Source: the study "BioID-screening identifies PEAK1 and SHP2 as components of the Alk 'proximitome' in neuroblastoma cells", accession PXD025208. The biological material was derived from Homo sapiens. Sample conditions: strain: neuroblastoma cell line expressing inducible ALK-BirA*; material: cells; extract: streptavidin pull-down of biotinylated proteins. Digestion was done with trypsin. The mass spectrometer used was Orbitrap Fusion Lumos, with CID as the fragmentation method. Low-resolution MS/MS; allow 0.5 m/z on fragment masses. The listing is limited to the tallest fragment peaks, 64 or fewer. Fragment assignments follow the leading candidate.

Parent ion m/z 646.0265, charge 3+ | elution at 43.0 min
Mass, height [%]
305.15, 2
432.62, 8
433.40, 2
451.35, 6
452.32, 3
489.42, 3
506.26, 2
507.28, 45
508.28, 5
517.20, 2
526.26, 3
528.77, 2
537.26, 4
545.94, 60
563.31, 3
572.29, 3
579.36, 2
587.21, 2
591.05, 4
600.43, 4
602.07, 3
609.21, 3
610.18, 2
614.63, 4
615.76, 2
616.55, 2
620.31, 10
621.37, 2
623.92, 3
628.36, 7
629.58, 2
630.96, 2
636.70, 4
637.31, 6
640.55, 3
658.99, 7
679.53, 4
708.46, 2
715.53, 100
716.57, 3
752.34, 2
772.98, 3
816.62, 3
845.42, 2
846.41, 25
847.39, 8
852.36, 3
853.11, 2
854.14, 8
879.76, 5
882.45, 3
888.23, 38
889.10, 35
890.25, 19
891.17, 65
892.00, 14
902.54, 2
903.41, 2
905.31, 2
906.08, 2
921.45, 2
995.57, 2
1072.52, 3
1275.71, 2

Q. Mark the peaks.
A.
* 451.35 = y1 +K[TMTpro]
* 545.94 = y6(2+)
* 658.99 = y8(2+) +PE
* 715.53 = y9(2+) +I
* 772.98 = y10(2+) +D
* 507.28 = b2 +[TMTpro]-SD
* 620.31 = b3 +I
* 846.41 = b5 +PE
* 1072.52 = b7 +PE
* 679.53 = b9(2+) +RE
* 508.28 = b2 13C
* 621.37 = b3 13C
* 847.39 = b5 13C

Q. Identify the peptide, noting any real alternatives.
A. [TMTpro]-SDIPEPEREQK[TMTpro]
Probability correct: 99%

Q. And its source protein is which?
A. THO complex subunit 2 (THOC2, Q8NI27), residues 1398 to 1408.

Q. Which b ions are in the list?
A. b2, b3, b5, b7 and b9.

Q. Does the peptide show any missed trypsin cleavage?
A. Total missed: 1 (after R8).